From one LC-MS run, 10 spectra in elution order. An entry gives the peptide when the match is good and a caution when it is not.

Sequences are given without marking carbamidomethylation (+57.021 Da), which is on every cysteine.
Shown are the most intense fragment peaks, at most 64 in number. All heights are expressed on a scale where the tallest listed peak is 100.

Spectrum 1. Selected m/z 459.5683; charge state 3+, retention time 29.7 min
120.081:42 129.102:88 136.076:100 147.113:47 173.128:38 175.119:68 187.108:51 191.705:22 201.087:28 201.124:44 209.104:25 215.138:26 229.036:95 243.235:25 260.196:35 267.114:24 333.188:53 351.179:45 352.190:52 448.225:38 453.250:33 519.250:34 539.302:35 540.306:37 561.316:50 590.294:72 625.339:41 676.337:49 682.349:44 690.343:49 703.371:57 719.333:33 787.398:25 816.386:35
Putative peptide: AHAAPLPEAADGTR
Assignment confidence: secure
Also possible: none close
Error: -1.0 ppm
Share of listed intensity explained: 27%
Species: Homo sapiens
Peak assignments: {"175.12": "y1+", "333.19": "y3+", "519.25": "y5+", "590.29": "y6+", "719.33": "y7+", "816.39": "y8+", "209.10": "b2+", "351.18": "b4+", "561.32": "b6+"}

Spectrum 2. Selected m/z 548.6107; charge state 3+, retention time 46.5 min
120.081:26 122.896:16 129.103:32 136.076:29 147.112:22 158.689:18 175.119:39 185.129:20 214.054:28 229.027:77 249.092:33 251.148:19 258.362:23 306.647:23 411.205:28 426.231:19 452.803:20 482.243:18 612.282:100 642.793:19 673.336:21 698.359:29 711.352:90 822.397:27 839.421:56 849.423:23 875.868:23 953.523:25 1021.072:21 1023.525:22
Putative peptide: TM(ox)TSLAALQVGGHGER
Assignment confidence: probable
Also possible: none close
Error: +0.3 ppm
Share of listed intensity explained: 49%
Species: Homo sapiens
Peak assignments: {"175.12": "y1+", "612.28": "y6+", "306.65": "y6++", "711.35": "y7+", "839.42": "y8+", "1023.53": "y10+", "698.36": "y14++", "249.09": "b2+", "822.40": "y8-NH3+", "411.21": "y8-H2O++", "185.13": "int. LA"}

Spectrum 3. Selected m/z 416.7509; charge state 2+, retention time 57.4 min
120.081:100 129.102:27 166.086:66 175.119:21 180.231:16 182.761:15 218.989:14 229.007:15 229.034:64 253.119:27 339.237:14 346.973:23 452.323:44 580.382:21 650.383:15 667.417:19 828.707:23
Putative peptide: KPLLQSF
Assignment confidence: secure
Also possible: none close
Error: +2.2 ppm
Share of listed intensity explained: 58%
Species: Homo sapiens
Peak assignments: {"166.09": "y1+", "253.12": "y2+", "339.24": "b3+", "452.32": "b4+", "580.38": "b5+", "667.42": "b6+", "650.38": "b6-NH3+", "120.08": "F immonium"}

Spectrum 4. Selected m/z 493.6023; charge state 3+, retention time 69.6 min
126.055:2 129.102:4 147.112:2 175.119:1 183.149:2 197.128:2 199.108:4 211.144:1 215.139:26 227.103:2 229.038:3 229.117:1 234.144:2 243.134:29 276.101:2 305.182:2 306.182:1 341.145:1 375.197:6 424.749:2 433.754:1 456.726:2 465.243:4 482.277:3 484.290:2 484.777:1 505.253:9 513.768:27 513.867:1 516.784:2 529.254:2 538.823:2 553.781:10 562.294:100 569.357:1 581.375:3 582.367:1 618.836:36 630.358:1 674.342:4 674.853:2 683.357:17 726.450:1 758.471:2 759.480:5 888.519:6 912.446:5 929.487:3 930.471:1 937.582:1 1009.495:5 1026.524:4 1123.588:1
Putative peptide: LEIPPPFRPRPC
Assignment confidence: secure
Also possible: none close
Error: -0.9 ppm
Share of listed intensity explained: 80%
Species: Homo sapiens
Peak assignments: {"276.10": "y2+", "529.25": "y4+", "465.24": "y7++", "1026.52": "y8+", "513.77": "y8++", "1123.59": "y9+", "562.29": "y9++", "375.20": "y9+++", "618.84": "y10++", "683.36": "y11++", "243.13": "b2+", "912.45": "y7-NH3+", "456.73": "y7-NH3++", "1009.50": "y8-NH3+", "505.25": "y8-NH3++", "553.78": "y9-NH3++", "215.14": "a2+", "183.15": "int. IP-CO", "211.14": "int. IP"}

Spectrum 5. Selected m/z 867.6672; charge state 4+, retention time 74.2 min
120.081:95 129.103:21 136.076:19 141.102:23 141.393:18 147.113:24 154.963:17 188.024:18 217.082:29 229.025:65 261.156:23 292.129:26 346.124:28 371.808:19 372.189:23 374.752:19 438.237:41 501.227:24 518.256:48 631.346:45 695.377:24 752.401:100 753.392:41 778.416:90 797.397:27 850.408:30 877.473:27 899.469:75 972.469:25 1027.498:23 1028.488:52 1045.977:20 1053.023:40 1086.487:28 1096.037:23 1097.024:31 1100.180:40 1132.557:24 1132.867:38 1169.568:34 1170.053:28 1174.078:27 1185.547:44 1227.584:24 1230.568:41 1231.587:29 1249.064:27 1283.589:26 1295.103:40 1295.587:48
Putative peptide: APSERPGTSSGTFSPVRLDESGEDEVFLQENK with an M+2 precursor
Assignment confidence: probable
Also possible: none close
Share of listed intensity explained: 36%
Species: Homo sapiens
Peak assignments: {"147.11": "y1+", "261.16": "y2+", "518.26": "y4+", "631.35": "y5+", "778.42": "y6+", "877.47": "y7+", "1096.04": "y19++", "1169.57": "y20++", "1027.50": "b11+", "1230.57": "b24++", "1295.10": "b25++", "129.10": "y1-H2O+", "372.19": "y3-H2O+", "501.23": "y4-NH3+", "1283.59": "y23-NH3++", "141.10": "a2+", "120.08": "F immonium"}

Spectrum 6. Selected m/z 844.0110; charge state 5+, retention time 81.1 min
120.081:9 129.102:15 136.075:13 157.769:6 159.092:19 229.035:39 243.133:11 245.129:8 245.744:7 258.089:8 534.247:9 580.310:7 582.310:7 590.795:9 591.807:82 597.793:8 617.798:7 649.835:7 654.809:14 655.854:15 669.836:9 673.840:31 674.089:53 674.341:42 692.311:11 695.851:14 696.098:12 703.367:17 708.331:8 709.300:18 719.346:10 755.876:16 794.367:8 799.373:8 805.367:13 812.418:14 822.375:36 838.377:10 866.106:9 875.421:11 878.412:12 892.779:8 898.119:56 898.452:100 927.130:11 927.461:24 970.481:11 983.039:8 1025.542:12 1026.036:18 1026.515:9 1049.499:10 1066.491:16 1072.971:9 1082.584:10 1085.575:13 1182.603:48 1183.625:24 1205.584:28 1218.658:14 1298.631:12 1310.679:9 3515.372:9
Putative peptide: N(deam)PGSTNHIPFLEESPCGSQISSEHSVIKPPLGDSPGSLSR
Assignment confidence: uncertain
Also possible: NPGSTN(deam)HIPFLEESPCGSQISSEHSVIKPPLGDSPGSLSR - outside chance
Species: Homo sapiens
Peak assignments, assuming the first: {"703.37": "y7+", "875.42": "y9+", "1085.58": "y11+", "1182.60": "y12+", "591.81": "y12++", "655.85": "y13++", "1025.54": "y20++", "812.42": "y24+++", "898.12": "y26+++", "927.13": "y27+++", "709.30": "b7+", "822.38": "b8+", "1066.49": "b10+", "654.81": "b12++", "719.35": "b13++", "970.48": "y10-H2O+", "120.08": "F immonium", "898.45": "y26+++ iso1", "927.46": "y27+++ iso1", "1026.04": "y20++ iso1"}

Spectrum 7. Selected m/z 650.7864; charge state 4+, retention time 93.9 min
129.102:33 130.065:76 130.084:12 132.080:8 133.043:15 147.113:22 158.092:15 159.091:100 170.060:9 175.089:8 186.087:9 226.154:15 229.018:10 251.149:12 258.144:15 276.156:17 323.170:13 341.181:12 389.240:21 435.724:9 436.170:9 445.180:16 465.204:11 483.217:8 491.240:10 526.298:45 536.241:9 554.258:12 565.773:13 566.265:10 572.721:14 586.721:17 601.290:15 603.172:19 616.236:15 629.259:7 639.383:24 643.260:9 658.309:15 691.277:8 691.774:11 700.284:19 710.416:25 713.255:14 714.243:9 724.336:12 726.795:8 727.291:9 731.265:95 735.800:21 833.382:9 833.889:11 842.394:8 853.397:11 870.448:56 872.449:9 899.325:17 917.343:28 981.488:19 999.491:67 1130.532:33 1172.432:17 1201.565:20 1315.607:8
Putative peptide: KPDCDDWES(-h2o)GLNAMECALHLEK
Assignment confidence: uncertain
Also possible: KPDCDDWE(-h2o)SGLNAMECALHLEK - outside chance
Species: Homo sapiens
Peak assignments, assuming the first: {"147.11": "y1+", "276.16": "y2+", "389.24": "y3+", "526.30": "y4+", "639.38": "y5+", "710.42": "y6+", "870.45": "y7+", "435.72": "y7++", "999.49": "y8+", "1130.53": "y9+", "565.77": "y9++", "1201.57": "y10+", "601.29": "y10++", "1315.61": "y11+", "658.31": "y11++", "842.39": "y15++", "226.15": "b2+", "341.18": "b3+", "616.24": "b5+", "731.27": "b6+", "917.34": "b7+", "1172.43": "b10+", "586.72": "b10++", "643.26": "b11++", "700.28": "b12++", "735.80": "b13++", "129.10": "y1-H2O+", "130.08": "y1-NH3+", "258.14": "y2-H2O+", "981.49": "y8-H2O+", "491.24": "y8-H2O++", "833.38": "y15-H2O++", "833.89": "y15-NH3++", "323.17": "b3-H2O+", "713.26": "b6-H2O+", "714.24": "b6-NH3+", "899.33": "b7-H2O+", "691.28": "b12-H2O++", "691.77": "b12-NH3++", "726.80": "b13-H2O++", "727.29": "b13-NH3++", "158.09": "int. NA-CO", "186.09": "int. NA", "251.15": "int. LH", "603.17": "int. PDCDD", "133.04": "C(cam) immonium", "159.09": "W immonium"}

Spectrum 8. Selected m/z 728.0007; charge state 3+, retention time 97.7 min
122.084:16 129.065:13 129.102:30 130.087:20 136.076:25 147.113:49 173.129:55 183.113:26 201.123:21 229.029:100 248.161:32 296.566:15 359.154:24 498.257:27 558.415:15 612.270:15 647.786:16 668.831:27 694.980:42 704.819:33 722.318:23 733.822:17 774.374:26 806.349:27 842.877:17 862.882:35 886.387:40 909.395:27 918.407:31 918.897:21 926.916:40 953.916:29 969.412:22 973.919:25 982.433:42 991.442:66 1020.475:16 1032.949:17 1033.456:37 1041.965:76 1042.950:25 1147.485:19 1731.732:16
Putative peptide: VTEQLIEAISNGDFESYTK plus a calcium ion in place of two protons (+37.947 Da), site not determined
Assignment confidence: probable
Also possible: none close
Species: Homo sapiens
Peak assignments: {"147.11": "y1+", "248.16": "y2+", "498.26": "y4+", "774.37": "y6+", "1147.49": "y10+", "806.35": "y14++", "862.88": "y15++", "926.92": "y16++", "991.44": "y17++", "1041.97": "y18++", "694.98": "y18+++", "201.12": "b2+", "129.10": "y1-H2O+", "130.09": "y1-NH3+", "918.41": "y16-NH3++", "982.43": "y17-H2O++", "1032.95": "y18-H2O++", "1033.46": "y18-NH3++", "183.11": "b2-H2O+", "173.13": "a2+", "722.32": "prec-NH3+++", "359.15": "int. TEQ", "136.08": "Y immonium"}

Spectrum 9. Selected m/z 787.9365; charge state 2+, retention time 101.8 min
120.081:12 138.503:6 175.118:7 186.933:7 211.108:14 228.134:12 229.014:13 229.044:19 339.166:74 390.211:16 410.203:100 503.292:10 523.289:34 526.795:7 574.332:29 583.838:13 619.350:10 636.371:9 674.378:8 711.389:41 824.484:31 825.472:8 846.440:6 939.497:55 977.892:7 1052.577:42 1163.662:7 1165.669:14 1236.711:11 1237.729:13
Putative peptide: LNQ(-nh3)ALLDLHALGSAR
Assignment confidence: favoured
Also possible: LN(-nh3)QALLDLHALGSAR - outside chance
Peak assignments, assuming the first: {"175.12": "y1+", "390.21": "y4+", "503.29": "y5+", "574.33": "y6+", "711.39": "y7+", "824.48": "y8+", "939.50": "y9+", "1052.58": "y10+", "526.80": "y10++", "1165.67": "y11+", "1236.71": "y12+", "674.38": "y13++", "228.13": "b2+", "339.17": "b3+", "410.20": "b4+", "523.29": "b5+", "636.37": "b6+", "211.11": "b2-NH3+", "619.35": "b6-NH3+"}

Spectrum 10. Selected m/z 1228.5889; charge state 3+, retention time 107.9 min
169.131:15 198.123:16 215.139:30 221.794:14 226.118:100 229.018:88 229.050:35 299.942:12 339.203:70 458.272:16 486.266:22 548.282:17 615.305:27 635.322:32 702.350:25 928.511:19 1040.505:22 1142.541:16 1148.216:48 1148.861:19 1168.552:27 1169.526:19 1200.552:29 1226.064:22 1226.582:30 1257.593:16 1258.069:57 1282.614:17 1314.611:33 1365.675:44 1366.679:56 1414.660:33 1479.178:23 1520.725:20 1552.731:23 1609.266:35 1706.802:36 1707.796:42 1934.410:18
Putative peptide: EIPQLFESLLN(deam)GLM(ox)CSKPEDPVEYLESCLQK
Assignment confidence: uncertain
Also possible: none close
Peak assignments: {"548.28": "y4+", "635.32": "y5+", "1040.51": "y8+", "1365.68": "y11+", "1706.80": "y14+", "215.14": "a2+", "1366.68": "y11+ iso1", "1707.80": "y14+ iso1"}

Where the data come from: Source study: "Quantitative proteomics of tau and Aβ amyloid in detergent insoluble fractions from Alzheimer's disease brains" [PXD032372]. The biological material was derived from Homo sapiens. Conditions of this sample: material: frontal cortex; clinical group: Alzheimer's disease. Digestion protease: trypsin. For these measurements the instrument was Orbitrap Eclipse and fragmentation was done by HCD.